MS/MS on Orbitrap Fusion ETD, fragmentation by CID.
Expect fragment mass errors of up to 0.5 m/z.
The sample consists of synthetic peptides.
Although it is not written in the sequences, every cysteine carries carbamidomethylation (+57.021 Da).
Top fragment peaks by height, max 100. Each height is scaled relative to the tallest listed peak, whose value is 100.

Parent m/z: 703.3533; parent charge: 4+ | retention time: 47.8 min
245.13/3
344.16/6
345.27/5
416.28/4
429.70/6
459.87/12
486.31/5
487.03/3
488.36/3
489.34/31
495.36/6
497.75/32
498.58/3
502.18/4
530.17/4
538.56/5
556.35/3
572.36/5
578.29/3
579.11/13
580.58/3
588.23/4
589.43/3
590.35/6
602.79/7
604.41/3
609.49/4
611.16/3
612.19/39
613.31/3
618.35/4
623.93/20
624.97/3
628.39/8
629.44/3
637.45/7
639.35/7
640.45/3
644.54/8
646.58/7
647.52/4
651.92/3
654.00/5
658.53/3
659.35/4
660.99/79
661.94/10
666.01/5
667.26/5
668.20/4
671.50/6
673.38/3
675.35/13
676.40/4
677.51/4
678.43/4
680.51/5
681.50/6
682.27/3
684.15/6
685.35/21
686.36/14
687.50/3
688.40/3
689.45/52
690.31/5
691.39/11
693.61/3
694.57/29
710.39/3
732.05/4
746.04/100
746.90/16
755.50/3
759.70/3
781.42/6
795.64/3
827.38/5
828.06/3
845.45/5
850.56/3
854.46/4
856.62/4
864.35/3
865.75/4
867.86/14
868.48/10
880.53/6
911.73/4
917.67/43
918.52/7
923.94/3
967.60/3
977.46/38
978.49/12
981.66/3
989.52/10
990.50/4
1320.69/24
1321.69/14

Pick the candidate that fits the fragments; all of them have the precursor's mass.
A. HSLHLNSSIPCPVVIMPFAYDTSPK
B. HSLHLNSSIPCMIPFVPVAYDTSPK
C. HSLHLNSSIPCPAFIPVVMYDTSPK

It is B, HSLHLNSSIPCMIPFVPVAYDTSPK.

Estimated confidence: 99%
Assignments: 459.87 is b12^3, 489.34 is y9^2, 497.75 is b13^3, 579.11 is b15^3, 588.23 is b5, 612.19 is b16^3 or y11^2, 623.93 is b11^2, 660.99 is y12^2, 685.35 is b6-NH3, 689.45 is b12^2, 710.39 is y6, 746.04 is b13^2, 781.42 is y7, 867.86 is b15^2, 880.53 is y8, 917.67 is b16^2, 977.46 is y9, 978.49 is y9 iso1, 989.52 is b9, 990.50 is b9 iso1, 1320.69 is y12, 1321.69 is y12 iso1